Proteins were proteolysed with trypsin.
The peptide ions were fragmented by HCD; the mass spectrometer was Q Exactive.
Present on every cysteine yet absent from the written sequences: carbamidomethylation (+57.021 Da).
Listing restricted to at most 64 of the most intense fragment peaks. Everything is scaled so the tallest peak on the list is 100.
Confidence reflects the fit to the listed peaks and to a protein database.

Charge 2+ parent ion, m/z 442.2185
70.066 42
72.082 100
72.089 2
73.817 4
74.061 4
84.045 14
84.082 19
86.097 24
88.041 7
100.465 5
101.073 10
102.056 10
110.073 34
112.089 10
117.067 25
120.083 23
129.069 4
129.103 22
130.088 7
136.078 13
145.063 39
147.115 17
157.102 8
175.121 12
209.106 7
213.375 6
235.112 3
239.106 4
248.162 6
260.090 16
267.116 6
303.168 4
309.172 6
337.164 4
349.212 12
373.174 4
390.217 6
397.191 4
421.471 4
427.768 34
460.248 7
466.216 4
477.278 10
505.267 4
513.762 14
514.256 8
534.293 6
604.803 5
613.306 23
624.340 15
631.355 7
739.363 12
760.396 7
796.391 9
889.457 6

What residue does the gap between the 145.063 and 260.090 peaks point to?
With a residue mass of 115.027, aspartate (D) matches the gap of 115.027.

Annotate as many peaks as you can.
y1 +K = 147.115; y2 +T = 248.162; y3 +T = 349.212; y4 +Q = 477.278; y5 +F = 624.340; y6 +D = 739.363; y7 +G = 796.391; b2 +SG = 145.063; b3 +D = 260.090; y1-H2O = 129.103; y1-NH3 = 130.088; y4-NH3 = 460.248; a2 = 117.067; immonium T = 74.061; immonium Q-NH3 = 84.045; immonium K-NH3 = 84.082; immonium D = 88.041; immonium Q = 101.073; immonium F = 120.083

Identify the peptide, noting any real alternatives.
SGDFQTTK, probability 99%

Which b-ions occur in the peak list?
b2 and b3.

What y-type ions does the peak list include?
y1, y2, y3, y4, y5, y6 and y7.

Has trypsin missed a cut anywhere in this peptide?
No missed cleavages.